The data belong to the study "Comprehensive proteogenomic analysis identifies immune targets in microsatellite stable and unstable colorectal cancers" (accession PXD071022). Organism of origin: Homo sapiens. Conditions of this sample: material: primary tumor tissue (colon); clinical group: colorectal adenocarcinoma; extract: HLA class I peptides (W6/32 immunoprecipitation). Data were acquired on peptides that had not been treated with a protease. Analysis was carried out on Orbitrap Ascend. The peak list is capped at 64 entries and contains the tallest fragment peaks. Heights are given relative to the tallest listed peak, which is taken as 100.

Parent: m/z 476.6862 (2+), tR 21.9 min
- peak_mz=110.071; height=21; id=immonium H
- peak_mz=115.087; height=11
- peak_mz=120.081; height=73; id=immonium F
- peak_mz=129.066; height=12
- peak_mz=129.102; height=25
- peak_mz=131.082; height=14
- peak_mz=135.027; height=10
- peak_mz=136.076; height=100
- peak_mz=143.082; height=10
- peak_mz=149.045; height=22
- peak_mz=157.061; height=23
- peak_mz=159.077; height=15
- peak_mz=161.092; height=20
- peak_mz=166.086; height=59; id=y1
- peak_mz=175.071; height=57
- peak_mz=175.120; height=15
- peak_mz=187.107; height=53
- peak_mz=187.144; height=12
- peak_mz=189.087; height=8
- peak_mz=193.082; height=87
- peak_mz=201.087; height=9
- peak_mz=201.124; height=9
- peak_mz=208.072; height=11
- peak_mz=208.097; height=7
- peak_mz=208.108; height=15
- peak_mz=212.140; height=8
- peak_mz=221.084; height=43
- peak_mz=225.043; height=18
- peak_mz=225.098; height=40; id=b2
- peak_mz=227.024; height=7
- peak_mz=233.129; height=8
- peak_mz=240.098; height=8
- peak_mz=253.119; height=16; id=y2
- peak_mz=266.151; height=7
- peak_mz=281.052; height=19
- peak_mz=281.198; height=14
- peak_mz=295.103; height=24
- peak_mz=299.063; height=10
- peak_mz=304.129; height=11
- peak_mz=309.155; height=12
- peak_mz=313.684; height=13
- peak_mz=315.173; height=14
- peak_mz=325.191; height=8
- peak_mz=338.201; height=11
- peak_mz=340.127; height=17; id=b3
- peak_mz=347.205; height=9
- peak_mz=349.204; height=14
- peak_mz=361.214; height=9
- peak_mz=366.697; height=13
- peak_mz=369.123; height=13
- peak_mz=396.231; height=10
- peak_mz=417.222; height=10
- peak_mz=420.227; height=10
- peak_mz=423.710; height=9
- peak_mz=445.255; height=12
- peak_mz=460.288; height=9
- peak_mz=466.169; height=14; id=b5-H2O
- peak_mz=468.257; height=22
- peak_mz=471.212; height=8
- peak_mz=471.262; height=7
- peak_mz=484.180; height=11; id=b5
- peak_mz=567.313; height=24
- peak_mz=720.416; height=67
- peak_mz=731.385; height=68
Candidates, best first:
1. SHDGSESSF [firm, 99%]
Modifications: none; Theoretical neutral mass: 951.3570 Da; Mass error: +0.9 ppm; Explained intensity: 19%; Bonds covered: 5 of 8; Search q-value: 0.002; Protein match: Lymphocyte antigen 75 (LY75, O60449); Position in protein: 1458-1466; Species: Homo sapiens